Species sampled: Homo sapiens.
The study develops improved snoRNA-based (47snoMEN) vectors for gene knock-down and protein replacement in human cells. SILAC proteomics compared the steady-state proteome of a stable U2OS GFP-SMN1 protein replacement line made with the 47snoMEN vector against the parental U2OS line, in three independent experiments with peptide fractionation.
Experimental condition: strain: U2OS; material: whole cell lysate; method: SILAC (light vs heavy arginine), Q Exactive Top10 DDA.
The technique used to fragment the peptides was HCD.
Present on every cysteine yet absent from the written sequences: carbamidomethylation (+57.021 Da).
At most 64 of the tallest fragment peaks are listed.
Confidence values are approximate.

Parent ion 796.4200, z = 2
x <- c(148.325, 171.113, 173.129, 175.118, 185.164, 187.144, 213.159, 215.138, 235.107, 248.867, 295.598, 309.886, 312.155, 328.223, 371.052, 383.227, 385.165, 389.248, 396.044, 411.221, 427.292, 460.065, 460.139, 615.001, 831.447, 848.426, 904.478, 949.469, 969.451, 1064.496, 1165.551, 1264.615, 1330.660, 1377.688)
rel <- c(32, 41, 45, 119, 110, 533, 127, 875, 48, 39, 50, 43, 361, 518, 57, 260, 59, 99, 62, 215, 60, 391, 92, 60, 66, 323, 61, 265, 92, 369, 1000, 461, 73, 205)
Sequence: TLLVTDTGCEILTR (99%)
PTMs: only the fixed ones | Elemental formula: C67H118N18O24S | Monoisotopic mass: 1590.8287 Da | Mass error: -2.0 ppm | Bonds covered: 8 of 13 | Protein: Methionine aminopeptidase 1 (METAP1, P53582) | Protein's organism: Homo sapiens | Residues whose order the peaks leave open: T1-L2, G8-I11, L12-T13
Assigned peaks: 1165.551 is y(10), 215.138 is b(2), 187.144 is a(2), 328.223 is b(3), 1264.615 is y(11), 1064.496 is y(9), 848.426 is y(7), 949.469 is y(8), 1377.688 is y(12), 213.159 is internal LV, 175.118 is y(1), 185.164 is internal LV-CO, 389.248 is y(3), 427.292 is b(4)